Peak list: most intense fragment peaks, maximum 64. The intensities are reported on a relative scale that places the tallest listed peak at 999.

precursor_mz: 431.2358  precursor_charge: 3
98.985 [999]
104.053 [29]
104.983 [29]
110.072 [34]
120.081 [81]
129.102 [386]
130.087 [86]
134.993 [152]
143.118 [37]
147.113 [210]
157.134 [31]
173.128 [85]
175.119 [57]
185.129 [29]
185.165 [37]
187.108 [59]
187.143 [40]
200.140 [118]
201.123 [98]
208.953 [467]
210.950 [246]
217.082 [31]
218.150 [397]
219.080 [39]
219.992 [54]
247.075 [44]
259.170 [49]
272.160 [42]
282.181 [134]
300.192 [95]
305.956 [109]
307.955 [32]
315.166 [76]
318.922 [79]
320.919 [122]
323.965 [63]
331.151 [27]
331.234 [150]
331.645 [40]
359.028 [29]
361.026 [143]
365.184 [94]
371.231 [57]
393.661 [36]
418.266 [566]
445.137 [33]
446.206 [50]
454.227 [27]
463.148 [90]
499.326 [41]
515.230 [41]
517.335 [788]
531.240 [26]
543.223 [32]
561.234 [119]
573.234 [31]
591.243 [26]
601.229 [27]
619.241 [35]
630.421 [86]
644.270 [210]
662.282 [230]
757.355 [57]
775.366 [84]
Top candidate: AKDMDTIVSLAK
P(correct): 0.99
PTMs: none
Precursor error: +0.2 ppm
Matched intensity: 58%
Bond coverage: 10 of 11
Organism: Staphylococcus aureus
Stretches of unproven order: A1-K2
Labelled peaks:
147.113 y_1
218.150 y_2
331.234 y_3
418.266 y_4
517.335 y_5
259.170 y_5 2+
630.421 y_6
200.140 b_2
315.166 b_3
446.206 b_4
561.234 b_5
662.282 b_6
331.645 b_6 2+
775.366 b_7
129.102 y_1-H2O
130.087 y_1-NH3
201.123 y_2-NH3
499.326 y_5-H2O
543.223 b_5-H2O
644.270 b_6-H2O
757.355 b_7-H2O
157.134 int(LA-CO)
185.129 int(LA)
187.108 int(VS)
217.082 int(DT)
219.080 int(DM-CO)
247.075 int(DM)
272.160 int(SLA)
282.181 int(IVS-H2O)
300.192 int(IVS)
371.231 int(VSLA)
463.148 int(DMDT)
104.053 immonium M

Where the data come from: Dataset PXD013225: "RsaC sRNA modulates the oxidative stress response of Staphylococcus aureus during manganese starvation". The origin of the sample is Staphylococcus aureus. The sample: material: cytoplasmic proteins; method: label-free nanoLC-MS/MS. The protein sample was treated with trypsin for digestion.